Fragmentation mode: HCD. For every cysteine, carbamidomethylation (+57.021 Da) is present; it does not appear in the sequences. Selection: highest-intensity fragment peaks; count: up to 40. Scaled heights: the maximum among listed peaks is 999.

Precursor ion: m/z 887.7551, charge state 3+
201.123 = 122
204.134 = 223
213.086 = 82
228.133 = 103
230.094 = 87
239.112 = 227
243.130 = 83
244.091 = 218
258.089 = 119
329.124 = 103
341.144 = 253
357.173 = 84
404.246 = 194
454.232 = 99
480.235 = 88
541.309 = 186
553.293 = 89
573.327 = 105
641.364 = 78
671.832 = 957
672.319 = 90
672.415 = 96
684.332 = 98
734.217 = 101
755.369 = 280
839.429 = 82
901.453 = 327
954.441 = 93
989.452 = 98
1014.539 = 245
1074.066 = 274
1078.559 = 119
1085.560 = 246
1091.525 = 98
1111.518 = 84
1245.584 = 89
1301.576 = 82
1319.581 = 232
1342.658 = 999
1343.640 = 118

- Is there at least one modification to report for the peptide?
  No modifications to list.

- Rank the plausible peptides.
  VPDQLMAFGGSSEPCALCSLHSIGK
Estimated confidence: 99%

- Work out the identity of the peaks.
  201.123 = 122 int SL
204.134 = 223 y2
213.086 = 82 int PD
228.133 = 103 ?
230.094 = 87 int PC-CO
239.112 = 227 ?
243.130 = 83 ?
244.091 = 218 int DQ
258.089 = 119 int PC
329.124 = 103 int PCA
341.144 = 253 int PDQ
357.173 = 84 int DQL
404.246 = 194 y4
454.232 = 99 ?
480.235 = 88 ?
541.309 = 186 y5
553.293 = 89 b5
573.327 = 105 ?
641.364 = 78 ?
671.832 = 957 y12++
672.319 = 90 ?
672.415 = 96 ?
684.332 = 98 b6
734.217 = 101 ?
755.369 = 280 b7
839.429 = 82 ?
901.453 = 327 y8
954.441 = 93 ?
989.452 = 98 y19++
1014.539 = 245 y9
1074.066 = 274 ?
1078.559 = 119 ?
1085.560 = 246 y10
1091.525 = 98 ?
1111.518 = 84 y21++
1245.584 = 89 y11
1301.576 = 82 b13-H2O
1319.581 = 232 b13
1342.658 = 999 y12
1343.640 = 118 ?